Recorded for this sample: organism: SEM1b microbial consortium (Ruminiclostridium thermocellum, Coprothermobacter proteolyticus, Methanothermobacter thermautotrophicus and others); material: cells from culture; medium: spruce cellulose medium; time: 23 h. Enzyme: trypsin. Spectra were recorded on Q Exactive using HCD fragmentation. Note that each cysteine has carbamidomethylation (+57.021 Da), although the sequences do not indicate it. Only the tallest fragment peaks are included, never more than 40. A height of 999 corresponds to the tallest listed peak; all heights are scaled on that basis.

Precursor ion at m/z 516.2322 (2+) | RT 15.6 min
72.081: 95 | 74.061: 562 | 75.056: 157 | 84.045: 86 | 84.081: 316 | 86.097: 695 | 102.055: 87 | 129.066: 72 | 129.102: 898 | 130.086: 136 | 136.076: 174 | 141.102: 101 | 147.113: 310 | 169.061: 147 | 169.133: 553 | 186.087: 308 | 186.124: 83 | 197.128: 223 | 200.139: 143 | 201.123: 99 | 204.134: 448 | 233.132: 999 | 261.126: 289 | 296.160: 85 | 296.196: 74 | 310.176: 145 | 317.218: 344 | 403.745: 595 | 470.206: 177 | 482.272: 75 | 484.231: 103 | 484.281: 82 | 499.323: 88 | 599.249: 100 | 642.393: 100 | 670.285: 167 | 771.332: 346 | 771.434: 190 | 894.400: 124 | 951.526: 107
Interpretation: M(ox)LTAECYK
Chance of being right: 0.99
Lower-ranked matches: -
Formula: C43H70N10O15S2 | Cleavages seen: 6 of 7 | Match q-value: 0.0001 | From protein: Tyrosine--tRNA ligase (tyrS, F4LR34) | Position in protein: 147-154 | Organism: Tepidanaerobacter acetatoxydans | Measured neutral mass: 1030.450 Da | Order not shown by the fragments: M1-L2
Annotation:
imm T 74.061
imm E-18 84.045
imm K-17 84.081
imm L/I 86.097
imm E 102.055
y1-18 129.102
y1-17 130.086
imm Y 136.076
y1 147.113
b2-64 197.128
a2 233.132
b2 261.126
y2 310.176
y3 470.206
parent-64^2 484.231
y4 599.249
y5 670.285
y6 771.332